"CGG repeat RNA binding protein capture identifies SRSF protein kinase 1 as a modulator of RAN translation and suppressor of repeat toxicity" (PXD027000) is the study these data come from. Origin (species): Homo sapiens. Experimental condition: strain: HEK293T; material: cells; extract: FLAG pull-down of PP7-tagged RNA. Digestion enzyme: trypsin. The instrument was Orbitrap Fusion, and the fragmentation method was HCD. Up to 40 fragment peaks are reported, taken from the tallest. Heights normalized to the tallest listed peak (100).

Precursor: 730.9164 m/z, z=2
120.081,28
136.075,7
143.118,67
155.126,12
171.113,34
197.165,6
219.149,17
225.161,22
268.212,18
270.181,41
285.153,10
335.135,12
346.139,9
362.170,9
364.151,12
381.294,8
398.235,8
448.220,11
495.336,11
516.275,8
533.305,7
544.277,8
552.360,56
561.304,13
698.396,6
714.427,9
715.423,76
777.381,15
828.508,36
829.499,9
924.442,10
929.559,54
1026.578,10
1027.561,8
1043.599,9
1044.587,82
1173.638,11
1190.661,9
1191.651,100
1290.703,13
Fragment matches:
| m/z | ion |
|---|---|
| 155.126 | y1+ |
| 268.212 | y2+ |
| 381.294 | y3+ |
| 495.336 | y4+ |
| 552.360 | y5+ |
| 715.423 | y6+ |
| 828.508 | y7+ |
| 929.559 | y8+ |
| 1044.587 | y9+ |
| 1191.651 | y10+ |
| 1290.703 | y11+ |
| 171.113 | b2+ |
| 270.181 | b3+ |
| 698.396 | y6-NH3+ |
| 1026.578 | y9-H2O+ |
| 1027.561 | y9-NH3+ |
| 1173.638 | y10-H2O+ |
| 143.118 | a2+ |
| 335.135 | internal YGN |
| 346.139 | internal FDT-H2O |
| 362.170 | internal VFD |
| 364.151 | internal FDT |
| 448.220 | internal LYGN |
| 120.081 | F immonium |
| 136.075 | Y immonium |
Proposed peptides:
  GLVFDTLYGNLLK(+8.01): high
Backbone bonds with an ion: 11 of 12
Protein match: Cytosolic purine 5'-nucleotidase (NT5C2, P49902)
Organism: Homo sapiens
Stretches of unproven order: G1-L2